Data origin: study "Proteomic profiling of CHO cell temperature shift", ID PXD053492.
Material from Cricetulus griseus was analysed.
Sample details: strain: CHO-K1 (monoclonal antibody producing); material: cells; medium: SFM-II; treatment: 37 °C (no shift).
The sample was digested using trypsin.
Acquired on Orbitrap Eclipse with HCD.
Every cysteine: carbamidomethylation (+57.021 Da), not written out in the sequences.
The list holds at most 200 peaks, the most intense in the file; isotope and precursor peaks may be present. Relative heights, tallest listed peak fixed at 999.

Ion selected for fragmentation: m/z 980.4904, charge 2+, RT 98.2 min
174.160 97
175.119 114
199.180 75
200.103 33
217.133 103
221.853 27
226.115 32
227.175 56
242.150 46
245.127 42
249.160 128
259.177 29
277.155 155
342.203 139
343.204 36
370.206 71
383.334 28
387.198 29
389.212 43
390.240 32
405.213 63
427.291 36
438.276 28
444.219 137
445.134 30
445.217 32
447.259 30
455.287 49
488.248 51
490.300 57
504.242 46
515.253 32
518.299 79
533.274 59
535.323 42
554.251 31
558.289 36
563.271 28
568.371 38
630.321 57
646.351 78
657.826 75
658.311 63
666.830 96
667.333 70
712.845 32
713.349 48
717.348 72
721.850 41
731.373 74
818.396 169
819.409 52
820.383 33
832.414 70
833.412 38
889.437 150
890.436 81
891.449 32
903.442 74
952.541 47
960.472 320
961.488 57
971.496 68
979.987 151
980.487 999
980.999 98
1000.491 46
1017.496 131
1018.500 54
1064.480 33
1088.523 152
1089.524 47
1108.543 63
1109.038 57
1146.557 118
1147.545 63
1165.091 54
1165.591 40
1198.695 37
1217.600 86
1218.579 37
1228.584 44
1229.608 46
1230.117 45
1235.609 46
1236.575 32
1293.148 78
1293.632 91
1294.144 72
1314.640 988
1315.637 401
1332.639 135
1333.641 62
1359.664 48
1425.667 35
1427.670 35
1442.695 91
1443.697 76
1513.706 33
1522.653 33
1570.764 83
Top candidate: YLLGAQPAWGATGAVDVDR
Certainty: 0.90
Precursor mass error: -9.6 ppm
Cleavages seen: 14 of 18
Order not fixed by the main ion series: Y1-L2, G13-V15, V17-D18
Peak assignments: 175.119 y1; 199.180 internal LL-CO; 200.103 internal AQ; 227.175 internal LL; 242.150 internal LGA; 249.160 a2; 277.155 b2; 370.206 internal LGAQ; 389.212 y3; 390.240 b3; 447.259 b4; 490.300 a5; 504.242 y4; 518.299 b5; 646.351 b6; 657.826 y13²⁺; 712.845 y14-H2O²⁺; 713.349 y7-H2O; 721.850 y14²⁺; 731.373 y7; 832.414 y8; 833.412 y8 isotope; 903.442 y9; 960.472 y10; 971.496 parent-H2O²⁺; 1146.557 y11; 1217.600 y12; 1229.608 b12; 1314.640 y13; 1315.637 y13 isotope; 1425.667 y14-NH3; 1442.695 y14; 1443.697 y14 isotope; 1513.706 y15; 1570.764 y16